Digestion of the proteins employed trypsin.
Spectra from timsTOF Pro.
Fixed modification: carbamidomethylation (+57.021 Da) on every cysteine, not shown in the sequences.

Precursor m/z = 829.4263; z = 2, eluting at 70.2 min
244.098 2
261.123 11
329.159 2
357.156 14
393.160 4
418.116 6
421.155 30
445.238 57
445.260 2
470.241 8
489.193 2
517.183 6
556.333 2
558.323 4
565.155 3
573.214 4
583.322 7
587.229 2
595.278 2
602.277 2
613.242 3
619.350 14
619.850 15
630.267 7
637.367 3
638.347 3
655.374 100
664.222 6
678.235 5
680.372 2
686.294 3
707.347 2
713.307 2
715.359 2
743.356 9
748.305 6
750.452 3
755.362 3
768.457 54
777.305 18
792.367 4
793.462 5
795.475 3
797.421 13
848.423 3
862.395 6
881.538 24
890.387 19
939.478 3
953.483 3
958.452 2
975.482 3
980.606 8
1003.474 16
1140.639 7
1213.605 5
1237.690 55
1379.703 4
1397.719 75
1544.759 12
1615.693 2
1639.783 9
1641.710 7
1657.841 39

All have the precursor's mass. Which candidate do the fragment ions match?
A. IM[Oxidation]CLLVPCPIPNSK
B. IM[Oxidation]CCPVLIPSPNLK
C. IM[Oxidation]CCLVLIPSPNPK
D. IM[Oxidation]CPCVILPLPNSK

Final answer: D, IM[Oxidation]CPCVILPLPNSK.

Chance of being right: 0.99
Identified fragments: 445.24 y4+, 558.32 y5+, 655.37 y6+, 768.46 y7+, 881.54 y8+, 980.61 y9+, 1140.64 y10+, 1237.69 y11+, 619.35 y11++, 1397.72 y12+, 1544.76 y13+, 261.12 b2+, 421.16 b3+, 678.24 b5+, 777.31 b6+, 890.39 b7+, 1003.47 b8+, 1213.61 b10+, 637.37 y6-H2O+, 638.35 y6-NH3+, 750.45 y7-H2O+, 1379.70 y12-H2O+, 357.16 b3-CH4SO+, 713.31 b6-CH4SO+, 939.48 b8-CH4SO+, 393.16 a3+, 862.40 a7+, 975.48 a8+, 797.42 p-CH4SO++, 1657.84 p+, 418.12 CPC internal, 470.24 PCVI internal, 517.18 CPCV internal, 565.16 M[Oxidation]CPC internal, 583.32 PCVIL internal, 680.37 PCVILP internal, 619.85 y11++ isotope